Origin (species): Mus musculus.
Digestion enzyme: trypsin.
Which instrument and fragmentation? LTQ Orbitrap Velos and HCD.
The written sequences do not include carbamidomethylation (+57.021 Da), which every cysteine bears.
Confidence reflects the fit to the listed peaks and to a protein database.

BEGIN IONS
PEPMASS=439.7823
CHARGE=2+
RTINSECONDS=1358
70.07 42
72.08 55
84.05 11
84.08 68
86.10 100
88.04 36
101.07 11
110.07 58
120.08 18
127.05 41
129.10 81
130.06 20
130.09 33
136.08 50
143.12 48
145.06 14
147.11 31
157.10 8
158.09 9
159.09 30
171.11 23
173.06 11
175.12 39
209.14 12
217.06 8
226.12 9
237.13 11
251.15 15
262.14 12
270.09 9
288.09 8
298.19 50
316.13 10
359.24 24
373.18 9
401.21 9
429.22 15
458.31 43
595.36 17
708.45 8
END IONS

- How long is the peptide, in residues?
  Residues: 8.

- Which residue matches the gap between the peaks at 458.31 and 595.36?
  The match is histidine (H): gap 137.05, residue mass 137.06.

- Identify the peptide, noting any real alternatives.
  AVLHVALR 99%

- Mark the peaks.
  y1 at 175.12; y3 at 359.24; y4 at 458.31; y5 at 595.36; y5^2 at 298.19; y6 at 708.45; b2 at 171.11; y1-17 at 158.09; a2 at 143.12; internal HV-28 at 209.14; internal HV at 237.13; internal LH at 251.15; imm. V at 72.08; imm. L/I at 86.10; imm. H at 110.07

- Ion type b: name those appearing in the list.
  b2.

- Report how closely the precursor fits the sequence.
  The calculated m/z comes out at 439.7822, for an error of +0.3 ppm.